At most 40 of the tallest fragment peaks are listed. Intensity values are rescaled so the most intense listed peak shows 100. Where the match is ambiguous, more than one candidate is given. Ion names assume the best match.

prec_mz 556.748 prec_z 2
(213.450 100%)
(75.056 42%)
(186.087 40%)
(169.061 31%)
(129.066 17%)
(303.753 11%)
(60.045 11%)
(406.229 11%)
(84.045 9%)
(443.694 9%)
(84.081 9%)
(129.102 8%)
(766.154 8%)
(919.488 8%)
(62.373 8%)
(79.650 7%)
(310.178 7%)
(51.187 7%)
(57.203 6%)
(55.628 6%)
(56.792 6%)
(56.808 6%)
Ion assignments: 406.229 is y(4), 186.087 is b(2), 129.102 is y(1)-H2O, 169.061 is b(2)-NH3, 60.045 is imm S, 84.045 is imm Q-NH3, 84.081 is imm K-NH3
Matches:
* GQSDTAM(+15.99)STAK [possible]
Neutral mass: 1111.481 Da

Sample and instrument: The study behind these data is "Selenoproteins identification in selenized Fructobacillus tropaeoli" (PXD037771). The sample was prepared from Fructobacillus tropaeoli. Conditions of this sample: strain: CRL 2034; material: cell-free extract; medium: MRSf; time: 24 h growth; extract: size-exclusion chromatography selenium peak fraction, trypsin digest. Enzymatic digestion was performed using trypsin. Precursors were fragmented using HCD; instrument: Q Exactive HF.